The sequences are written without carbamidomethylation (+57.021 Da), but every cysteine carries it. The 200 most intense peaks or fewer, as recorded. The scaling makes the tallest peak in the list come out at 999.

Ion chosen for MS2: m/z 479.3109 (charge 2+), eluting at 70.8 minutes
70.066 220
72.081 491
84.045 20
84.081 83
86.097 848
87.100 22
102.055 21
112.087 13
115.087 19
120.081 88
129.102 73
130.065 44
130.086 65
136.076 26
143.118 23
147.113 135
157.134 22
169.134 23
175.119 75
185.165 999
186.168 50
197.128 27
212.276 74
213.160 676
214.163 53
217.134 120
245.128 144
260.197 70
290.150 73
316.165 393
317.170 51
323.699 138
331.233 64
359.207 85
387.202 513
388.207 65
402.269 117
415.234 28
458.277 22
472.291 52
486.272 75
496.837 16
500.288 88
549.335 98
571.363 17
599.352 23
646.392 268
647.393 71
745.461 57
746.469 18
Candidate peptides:
  LVVPFAAIK	0.99
Mods: none
Formula: C48H80N10O10
Theoretical neutral mass: 956.6059 Da
Matched intensity: 91%
Bond coverage: 7 of 8
Order not fixed by the main ion series: L1-V2
Peak identities: 185.165 -> a2, 86.097 -> Imm-L/I, 213.160 -> b2, 387.202 -> PFAA internal, 72.081 -> Imm-V, 316.165 -> PFA internal, 646.392 -> y6, 70.066 -> Imm-P, 245.128 -> PF internal, 323.699 -> y6++, 147.113 -> y1, 217.134 -> PF-CO internal, 402.269 -> y4, 549.335 -> y5, 120.081 -> Imm-F, 500.288 -> PFAAI internal, 84.081 -> Imm-K-NH3, 129.102 -> y1-H2O, 290.150 -> FAA internal, 647.393 -> y6 isotope, 260.197 -> y2, 130.086 -> y1-NH3, 388.207 -> PFAA internal isotope, 331.233 -> y3, 745.461 -> y7, 214.163 -> b2 isotope, 317.170 -> PFA internal isotope, 186.168 -> a2 isotope, 415.234 -> VPFA internal, 197.128 -> VP internal, 169.134 -> VP-CO internal, 87.100 -> Imm-L/I isotope, 746.469 -> y7 isotope

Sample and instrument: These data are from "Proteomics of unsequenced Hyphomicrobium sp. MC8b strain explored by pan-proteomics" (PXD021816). The sample was obtained from Hyphomicrobium sp. MC8b. Experimental condition: strain: MC8b; material: cells; medium: mineral minimal medium; time: exponential phase; genome: PRJEB40967. The digestion used trypsin. The measurements were made on Q Exactive HF.